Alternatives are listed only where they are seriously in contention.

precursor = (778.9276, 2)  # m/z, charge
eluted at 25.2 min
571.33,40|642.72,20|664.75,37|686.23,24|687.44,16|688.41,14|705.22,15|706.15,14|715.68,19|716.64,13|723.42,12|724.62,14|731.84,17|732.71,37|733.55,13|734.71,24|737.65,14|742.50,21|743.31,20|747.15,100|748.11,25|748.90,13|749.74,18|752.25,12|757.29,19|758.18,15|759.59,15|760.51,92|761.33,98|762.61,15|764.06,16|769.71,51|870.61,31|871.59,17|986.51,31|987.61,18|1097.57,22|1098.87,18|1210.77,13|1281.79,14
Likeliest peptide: M[+15.9949]KAINIALDGPAAAGK, confident
Calculated monoisotopic mass: 1555.8392 Da
Mass error: +0.9 ppm
Bonds covered: 6 of 15
From protein: Cytidylate kinase (cmk, P63805)
Protein positions: 1-16
Species: Staphylococcus aureus
Precursor neutral mass: 1555.841 Da
Marked peaks: 571.33 -> y7, 686.23 -> y8, 870.61 -> y10, 1097.57 -> y12, 1210.77 -> y13, 1281.79 -> y14, 986.51 -> b9, 769.71 -> parent-18(2+), 987.61 -> b9 M+1

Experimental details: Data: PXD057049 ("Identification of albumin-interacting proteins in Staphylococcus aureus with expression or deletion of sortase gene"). The sample derives from Staphylococcus aureus. Peptides were generated by digestion with trypsin. Fragmentation was carried out by CID, with LTQ Orbitrap Elite as the instrument. MS2 resolution: low (0.5 m/z tolerance).